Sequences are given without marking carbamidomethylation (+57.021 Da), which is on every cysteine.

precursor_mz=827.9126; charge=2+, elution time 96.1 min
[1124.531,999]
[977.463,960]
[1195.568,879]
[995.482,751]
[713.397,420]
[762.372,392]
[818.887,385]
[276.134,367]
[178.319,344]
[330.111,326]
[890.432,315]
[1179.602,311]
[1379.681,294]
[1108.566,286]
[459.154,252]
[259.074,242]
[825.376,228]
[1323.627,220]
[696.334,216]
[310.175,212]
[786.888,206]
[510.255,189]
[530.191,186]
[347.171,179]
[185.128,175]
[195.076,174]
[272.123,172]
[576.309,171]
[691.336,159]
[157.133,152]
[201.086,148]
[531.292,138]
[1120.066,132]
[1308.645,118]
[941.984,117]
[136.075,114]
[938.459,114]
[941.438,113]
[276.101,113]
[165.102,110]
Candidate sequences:
  ALFQAFSQADNSLSR - confident
PTMs: none | Elemental formula: C72H111N21O24 | Intensity explained: 45% | Backbone bonds with an ion: 9 of 14 | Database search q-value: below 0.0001 | Observed mass: 1653.811 Da | Order not fixed by the main ion series: A1-L2, N11-R15
Labelled peaks: 157.133 -> a2, 185.128 -> b2, 276.134 -> internal FQ, 347.171 -> internal FQA, 531.292 -> b5, 576.309 -> y5, 691.336 -> y6, 762.372 -> y7, 890.432 -> y8, 977.463 -> y9, 1124.531 -> y10, 1195.568 -> y11, 1323.627 -> y12

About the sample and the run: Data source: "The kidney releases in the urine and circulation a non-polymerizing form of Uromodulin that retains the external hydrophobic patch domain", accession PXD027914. Sample conditions: organism: Homo sapiens; method: Orbitrap Fusion Lumos, trypsin digest, EThcD. The proteins had been digested by trypsin. Acquired with HCD fragmentation.